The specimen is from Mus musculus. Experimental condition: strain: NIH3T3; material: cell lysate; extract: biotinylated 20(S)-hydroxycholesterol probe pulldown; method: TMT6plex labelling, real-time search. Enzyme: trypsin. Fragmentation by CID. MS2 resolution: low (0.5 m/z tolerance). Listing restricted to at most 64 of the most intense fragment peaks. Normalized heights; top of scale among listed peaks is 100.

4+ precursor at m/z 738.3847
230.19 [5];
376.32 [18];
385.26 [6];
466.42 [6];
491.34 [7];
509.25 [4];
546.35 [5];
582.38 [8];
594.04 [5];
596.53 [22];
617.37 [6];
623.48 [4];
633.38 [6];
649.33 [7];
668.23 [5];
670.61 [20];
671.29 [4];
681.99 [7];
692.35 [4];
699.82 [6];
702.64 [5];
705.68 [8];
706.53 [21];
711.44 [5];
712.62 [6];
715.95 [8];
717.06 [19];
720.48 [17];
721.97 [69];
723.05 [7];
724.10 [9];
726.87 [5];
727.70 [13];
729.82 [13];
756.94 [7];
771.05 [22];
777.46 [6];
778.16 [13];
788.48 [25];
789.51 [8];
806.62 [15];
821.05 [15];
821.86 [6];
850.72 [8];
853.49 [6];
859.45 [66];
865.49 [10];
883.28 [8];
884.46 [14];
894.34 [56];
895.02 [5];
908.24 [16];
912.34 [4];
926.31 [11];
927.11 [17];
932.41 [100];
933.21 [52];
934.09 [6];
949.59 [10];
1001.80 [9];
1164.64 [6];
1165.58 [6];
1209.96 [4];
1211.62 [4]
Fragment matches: 376.32: y1 | 491.34: y2 | 546.35: b4 | 596.53: y12+++ | 617.37: b5 | 670.61: y8++ | 771.05: b13++ | 777.46: b6 | 788.48: y5 | 789.51: y5 iso1 | 806.62: b14++ | 850.72: y20+++ | 884.46: y21+++ | 894.34: y12++ | 949.59: b8 | 1001.80: y14++ | 1164.64: b10
Candidate: (+229.16)-ATSGAC(+57.02)TASQPQEAPPK(+229.16)PAEDK(+229.16) plus a sodium ion in place of a proton (+21.982 Da), site not determined
Est. probability: 90%
From protein: Putative lipid scramblase CLPTM1 (Clptm1, Q8VBZ3)
Residues: 640-661
Taxon: Mus musculus
Precursor neutral mass: 2949.510 Da